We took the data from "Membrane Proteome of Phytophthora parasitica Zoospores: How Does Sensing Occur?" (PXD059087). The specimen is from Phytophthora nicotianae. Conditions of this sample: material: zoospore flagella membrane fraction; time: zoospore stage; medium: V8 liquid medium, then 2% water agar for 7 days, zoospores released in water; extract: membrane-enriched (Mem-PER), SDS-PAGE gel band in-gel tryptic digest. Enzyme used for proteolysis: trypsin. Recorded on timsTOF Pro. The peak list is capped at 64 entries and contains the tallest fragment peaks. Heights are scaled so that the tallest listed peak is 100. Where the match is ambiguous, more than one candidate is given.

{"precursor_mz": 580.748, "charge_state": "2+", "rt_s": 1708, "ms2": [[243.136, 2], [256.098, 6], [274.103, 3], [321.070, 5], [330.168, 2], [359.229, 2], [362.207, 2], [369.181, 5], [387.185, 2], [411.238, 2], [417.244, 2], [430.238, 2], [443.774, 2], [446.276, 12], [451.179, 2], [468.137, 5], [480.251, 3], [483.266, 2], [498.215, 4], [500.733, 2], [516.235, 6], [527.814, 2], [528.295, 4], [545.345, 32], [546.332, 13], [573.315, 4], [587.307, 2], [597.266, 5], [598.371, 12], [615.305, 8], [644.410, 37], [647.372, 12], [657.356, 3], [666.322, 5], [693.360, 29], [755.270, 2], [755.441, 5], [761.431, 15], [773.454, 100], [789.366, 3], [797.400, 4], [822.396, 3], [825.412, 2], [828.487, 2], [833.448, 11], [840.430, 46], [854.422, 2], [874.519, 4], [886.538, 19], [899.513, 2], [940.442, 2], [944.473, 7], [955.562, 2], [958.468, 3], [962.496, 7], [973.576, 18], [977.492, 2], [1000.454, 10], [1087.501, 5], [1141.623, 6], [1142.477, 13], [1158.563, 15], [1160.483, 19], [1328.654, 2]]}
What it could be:
1. C[+57.0215]C[+57.0215]FFELER | 98%
Calculated mass: 1159.4791 Da | Share of listed intensity explained: 21% | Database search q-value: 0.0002 | Precursor neutral mass: 1159.481 Da | Residues whose order the peaks leave open: F4-E5, L6-R8
Assignments: 840.430 y6; 693.360 y5; 1160.483 p; 1000.454 y7; 468.137 b3; 321.070 b2; 417.244 y3; 500.733 y7++